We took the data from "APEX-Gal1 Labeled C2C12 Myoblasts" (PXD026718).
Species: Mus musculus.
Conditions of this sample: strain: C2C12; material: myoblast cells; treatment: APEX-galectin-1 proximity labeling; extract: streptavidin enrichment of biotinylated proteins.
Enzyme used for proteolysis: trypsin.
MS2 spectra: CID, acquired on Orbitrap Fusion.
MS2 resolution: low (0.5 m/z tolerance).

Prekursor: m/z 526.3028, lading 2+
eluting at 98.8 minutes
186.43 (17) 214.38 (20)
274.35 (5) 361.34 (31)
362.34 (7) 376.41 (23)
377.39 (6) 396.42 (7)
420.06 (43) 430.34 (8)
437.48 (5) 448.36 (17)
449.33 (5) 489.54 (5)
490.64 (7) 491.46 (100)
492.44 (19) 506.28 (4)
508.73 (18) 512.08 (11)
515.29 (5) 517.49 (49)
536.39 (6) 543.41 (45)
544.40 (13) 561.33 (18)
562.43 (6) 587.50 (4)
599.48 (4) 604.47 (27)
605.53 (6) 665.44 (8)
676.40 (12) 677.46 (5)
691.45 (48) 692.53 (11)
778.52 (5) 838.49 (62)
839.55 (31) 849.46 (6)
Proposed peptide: NVFSIDK[TMT6plex] [0.98]
PTMs: a TMT 6/10/11-plex tag on K7
Calculated mass: 1050.5913 Da
Mass error: -0.2 ppm
Share of listed intensity explained: 85%
Bond coverage: 5 of 6
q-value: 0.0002
Protein: Cadherin-15 (Cdh15, P33146)
Residues: 92-98
Neutral mass: 1050.591 Da
Order not fixed by the main ion series: N1-V2
Explained peaks: 376.41 [y1], 491.46 [y2], 604.47 [y3], 691.45 [y4], 838.49 [y5], 420.06 [y5^2+], 214.38 [b2], 361.34 [b3], 448.36 [b4], 561.33 [b5], 676.40 [b6], 587.50 [y3-NH3], 430.34 [b4-H2O], 543.41 [b5-H2O], 186.43 [a2], 517.49 [precursor-H2O^2+], 362.34 [b3 iso1], 377.39 [y1 iso1], 449.33 [b4 iso1], 492.44 [y2 iso1], 562.43 [b5 iso1], 605.53 [y3 iso1], 677.46 [b6 iso1], 692.53 [y4 iso1], 839.55 [y5 iso1]